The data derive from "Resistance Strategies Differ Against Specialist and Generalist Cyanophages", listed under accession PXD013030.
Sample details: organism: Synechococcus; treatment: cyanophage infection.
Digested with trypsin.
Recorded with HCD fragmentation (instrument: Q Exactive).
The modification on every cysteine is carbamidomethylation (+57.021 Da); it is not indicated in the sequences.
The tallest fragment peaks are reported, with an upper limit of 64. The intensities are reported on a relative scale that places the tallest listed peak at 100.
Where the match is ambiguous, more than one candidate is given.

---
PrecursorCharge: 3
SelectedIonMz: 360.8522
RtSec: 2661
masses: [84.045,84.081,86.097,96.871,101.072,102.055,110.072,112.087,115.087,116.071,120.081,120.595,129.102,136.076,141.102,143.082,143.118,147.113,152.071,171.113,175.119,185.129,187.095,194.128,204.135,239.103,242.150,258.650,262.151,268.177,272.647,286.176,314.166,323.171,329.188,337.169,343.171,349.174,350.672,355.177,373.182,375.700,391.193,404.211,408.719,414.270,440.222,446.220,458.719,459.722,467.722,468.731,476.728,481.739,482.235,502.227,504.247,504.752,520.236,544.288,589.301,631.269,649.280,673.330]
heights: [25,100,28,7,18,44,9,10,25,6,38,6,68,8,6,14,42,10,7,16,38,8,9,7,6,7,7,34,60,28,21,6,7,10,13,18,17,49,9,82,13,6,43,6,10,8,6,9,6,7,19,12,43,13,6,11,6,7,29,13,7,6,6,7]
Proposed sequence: KRFEEESR
Confidence: 0.99
Lower-ranked matches: none found
Modified residues: none
Formula: C45H73N15O16
Theoretical neutral mass: 1079.5360 Da
Observed mass: 1079.535 Da
Assigned peaks: 84.045 immonium E-H2O, 84.081 immonium K-NH3, 102.055 immonium E, 112.087 immonium R-NH3, 120.081 immonium F, 175.119 y1+, 187.095 y3-H2O++, 262.151 y2+, 268.177 b2-NH3+, 272.647 b4-NH3++, 337.169 b5-NH3++, 355.177 precursor-NH3+++, 373.182 y3-H2O+, 391.193 y3+, 467.722 y7-H2O++, 476.728 y7++, 502.227 y4-H2O+, 520.236 y4+, 544.288 b4-NH3+, 631.269 y5-H2O+, 649.280 y5+, 673.330 b5-NH3+